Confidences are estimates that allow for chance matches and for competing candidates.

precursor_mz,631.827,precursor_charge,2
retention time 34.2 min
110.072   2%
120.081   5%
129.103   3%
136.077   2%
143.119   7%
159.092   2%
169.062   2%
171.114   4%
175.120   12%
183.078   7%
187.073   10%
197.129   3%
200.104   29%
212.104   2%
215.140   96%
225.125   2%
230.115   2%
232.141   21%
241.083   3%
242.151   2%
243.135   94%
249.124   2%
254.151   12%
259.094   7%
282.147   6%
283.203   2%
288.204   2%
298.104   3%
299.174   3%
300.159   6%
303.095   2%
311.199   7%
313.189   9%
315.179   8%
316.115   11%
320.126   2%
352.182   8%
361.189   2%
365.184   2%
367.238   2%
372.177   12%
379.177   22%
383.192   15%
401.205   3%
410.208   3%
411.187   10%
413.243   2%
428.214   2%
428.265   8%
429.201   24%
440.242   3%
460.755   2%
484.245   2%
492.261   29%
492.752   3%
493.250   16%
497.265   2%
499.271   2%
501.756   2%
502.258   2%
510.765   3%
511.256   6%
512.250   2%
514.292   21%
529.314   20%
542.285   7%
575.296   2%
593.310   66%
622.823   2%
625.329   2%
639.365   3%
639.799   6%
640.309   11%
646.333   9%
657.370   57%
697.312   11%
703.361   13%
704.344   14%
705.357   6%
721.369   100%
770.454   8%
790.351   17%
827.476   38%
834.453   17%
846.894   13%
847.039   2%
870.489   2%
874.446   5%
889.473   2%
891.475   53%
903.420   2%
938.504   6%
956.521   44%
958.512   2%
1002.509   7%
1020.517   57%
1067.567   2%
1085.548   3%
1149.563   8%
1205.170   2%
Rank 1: LEEGIQTLM(ox)GR [very high]
PTMs: oxidation on M9
Elemental formula: C52H91N15O19S
Calculated mass: 1261.6336 Da
Explained intensity: 79%
Cleavages seen: 10 of 10
Precursor neutral mass: 1261.639 Da
Peak assignments:
- y6, 721.37
- a2, 215.14
- b2, 243.14
- y5, 593.31
- y9, 1020.52
- y6-CH4SO, 657.37
- y8, 891.48
- y9-CH4SO, 956.52
- y8-CH4SO, 827.48
- y4, 492.26
- b4, 429.20
- y3, 379.18
- y2, 232.14
- a5, 514.29
- y5-CH4SO, 529.31
- y7, 834.45
- y6-NH3, 704.34
- y6-H2O, 703.36
- b3, 372.18
- y1, 175.12
- internal EEG, 316.12
- b4-H2O, 411.19
- internal EG, 187.07
- y10, 1149.56
- y7-CH4SO, 770.45
- y4-CH4SO, 428.27
- y6-H2O^2, 352.18
- y3-CH4SO, 315.18
- internal GI-CO, 143.12
- b5, 542.29
- y9-H2O, 1002.51
- internal EE, 259.09
- internal EGI, 300.16
- internal EGI-H2O, 282.15
- y8-NH3, 874.45
- internal GI, 171.11
- internal EEG-H2O, 298.10
- a4, 401.21
- y9^2, 510.77
- internal GIQ, 299.17
- internal EE-H2O, 241.08
- y6^2, 361.19
- y9-H2O^2 M+1, 502.26
- y5-H2O, 575.30
- y9-H2O^2, 501.76
- precursor-H2O^2, 622.82
- internal EG-H2O, 169.06
- b2-H2O, 225.13
- internal IQ, 242.15
- internal QT, 230.12
- internal QT-H2O, 212.10
- internal EGIQ, 428.21

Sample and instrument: organism=Homo sapiens. Peptide fragmentation: HCD.